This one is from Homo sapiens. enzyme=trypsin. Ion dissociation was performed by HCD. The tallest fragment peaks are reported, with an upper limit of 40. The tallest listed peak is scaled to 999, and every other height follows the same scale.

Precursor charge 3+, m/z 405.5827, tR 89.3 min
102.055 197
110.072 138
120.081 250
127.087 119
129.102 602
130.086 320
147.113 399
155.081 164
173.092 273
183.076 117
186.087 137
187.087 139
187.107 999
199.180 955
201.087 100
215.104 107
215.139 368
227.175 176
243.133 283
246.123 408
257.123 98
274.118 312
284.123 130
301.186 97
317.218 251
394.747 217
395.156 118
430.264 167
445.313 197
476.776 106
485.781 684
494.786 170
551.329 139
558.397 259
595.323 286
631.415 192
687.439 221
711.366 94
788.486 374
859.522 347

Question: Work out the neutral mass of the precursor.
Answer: Multiplying (m/z − 1.00728) by 3 gives a neutral mass of 1213.726 Da.

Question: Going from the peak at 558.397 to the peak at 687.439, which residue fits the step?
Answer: The spacing of 129.042 matches glutamate (E), whose residue mass is 129.043.

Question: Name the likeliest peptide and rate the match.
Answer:
1) LLEATELKGIK - near certain, 99%

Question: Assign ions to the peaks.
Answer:
147.11,y1
317.22,y3
445.31,y4
558.40,y5
687.44,y6
788.49,y7
394.75,y7(2+)
859.52,y8
430.26,y8(2+)
494.79,y9(2+)
551.33,y10(2+)
227.18,b2
129.10,y1-18
130.09,y1-17
485.78,y9-18(2+)
199.18,a2
155.08,internal AT-18
173.09,internal AT
183.08,internal EA-18
201.09,internal EA
215.14,internal LE-28
243.13,internal LE
102.06,immonium E